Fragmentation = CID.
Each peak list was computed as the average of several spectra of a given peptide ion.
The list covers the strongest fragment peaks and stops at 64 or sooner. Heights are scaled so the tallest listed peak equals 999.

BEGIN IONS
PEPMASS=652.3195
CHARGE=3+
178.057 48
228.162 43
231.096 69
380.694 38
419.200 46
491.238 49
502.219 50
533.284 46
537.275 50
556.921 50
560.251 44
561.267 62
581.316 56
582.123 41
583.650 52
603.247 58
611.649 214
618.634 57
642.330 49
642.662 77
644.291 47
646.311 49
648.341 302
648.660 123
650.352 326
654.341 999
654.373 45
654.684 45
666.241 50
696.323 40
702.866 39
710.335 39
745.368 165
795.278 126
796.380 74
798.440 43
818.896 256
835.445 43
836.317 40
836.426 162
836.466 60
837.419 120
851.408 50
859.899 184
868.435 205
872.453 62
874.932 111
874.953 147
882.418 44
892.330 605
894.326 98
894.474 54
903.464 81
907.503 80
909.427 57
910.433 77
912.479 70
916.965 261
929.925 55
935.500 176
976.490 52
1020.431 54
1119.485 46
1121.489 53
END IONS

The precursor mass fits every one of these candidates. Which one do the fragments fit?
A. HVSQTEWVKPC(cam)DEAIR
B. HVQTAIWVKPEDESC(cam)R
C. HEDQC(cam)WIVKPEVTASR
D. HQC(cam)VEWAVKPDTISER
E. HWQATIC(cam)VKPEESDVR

B.

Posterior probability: 0.99
Fragment assignments:
666.241  y5
795.278  y6
892.330  y7
1020.431  y8
1119.485  y9
560.251  y9²⁺
745.368  y12²⁺
859.899  y14²⁺
909.427  y15²⁺
537.275  b5
650.352  b6
836.426  b7
935.500  b8
702.866  b12²⁺
644.291  y10-H2O²⁺
851.408  y14-NH3²⁺
882.418  b15-NH3²⁺
907.503  a8
646.311  parent-H2O³⁺
837.419  b7 iso1